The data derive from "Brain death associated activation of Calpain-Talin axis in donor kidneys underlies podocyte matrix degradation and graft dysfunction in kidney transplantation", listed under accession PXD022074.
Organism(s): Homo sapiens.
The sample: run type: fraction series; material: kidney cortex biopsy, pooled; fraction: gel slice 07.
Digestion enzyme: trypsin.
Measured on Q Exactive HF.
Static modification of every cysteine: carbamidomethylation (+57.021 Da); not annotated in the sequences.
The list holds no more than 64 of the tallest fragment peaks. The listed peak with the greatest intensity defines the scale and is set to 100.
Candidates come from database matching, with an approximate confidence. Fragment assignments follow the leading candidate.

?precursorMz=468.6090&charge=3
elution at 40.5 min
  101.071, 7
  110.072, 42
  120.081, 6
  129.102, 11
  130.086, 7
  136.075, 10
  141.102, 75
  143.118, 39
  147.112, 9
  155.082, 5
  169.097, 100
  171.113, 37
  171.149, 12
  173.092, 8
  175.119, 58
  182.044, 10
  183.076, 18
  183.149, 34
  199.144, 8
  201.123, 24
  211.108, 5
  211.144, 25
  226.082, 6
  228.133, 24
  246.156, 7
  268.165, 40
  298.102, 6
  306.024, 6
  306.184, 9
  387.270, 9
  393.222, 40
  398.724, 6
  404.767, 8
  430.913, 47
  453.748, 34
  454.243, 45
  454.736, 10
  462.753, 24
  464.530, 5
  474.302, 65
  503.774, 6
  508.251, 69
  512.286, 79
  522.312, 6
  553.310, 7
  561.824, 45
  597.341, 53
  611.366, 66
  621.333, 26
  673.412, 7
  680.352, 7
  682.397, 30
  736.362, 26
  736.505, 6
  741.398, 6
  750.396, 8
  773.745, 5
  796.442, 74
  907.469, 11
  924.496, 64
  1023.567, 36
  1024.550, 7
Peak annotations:
ion	m/z
y1+ +R	175.119
y3+ +LV	387.270
y4+ +S	474.302
y5+ +H	611.366
y5++	306.184
y6+ +A	682.397
y7+ +N	796.442
y7++	398.724
y8+ +Q	924.496
y8++	462.753
y9+ +V	1023.567
y9++	512.286
y10++ +V	561.824
y11++ +A	597.341
y12+++ +P	430.913
b2+ +LP	211.144
y8-NH3+	907.469
y8-H2O++	453.748
y8-NH3++	454.243
y9-NH3++	503.774
y10-NH3++	553.310
a2+	183.149
int. PA-CO	141.102
int. AV-CO	143.118
int. PA	169.097
int. AV	171.113
int. VV-CO	171.149
int. VV	199.144
int. SL	201.123
int. VQ	228.133
int. PAV	268.165
Imm-Q	101.071
Imm-H	110.072
ID: LPAVVQNAHSLVR (high, 99%)
Modifications: none
Formula: C62H106N20O17
Calculated monoisotopic mass: 1402.8045 Da
Share of listed intensity explained: 78%
Backbone bonds with an ion: 11 of 12
Protein match: L-fucose kinase (FCSK, Q8N0W3)
Residues the ladder does not order: L11-V12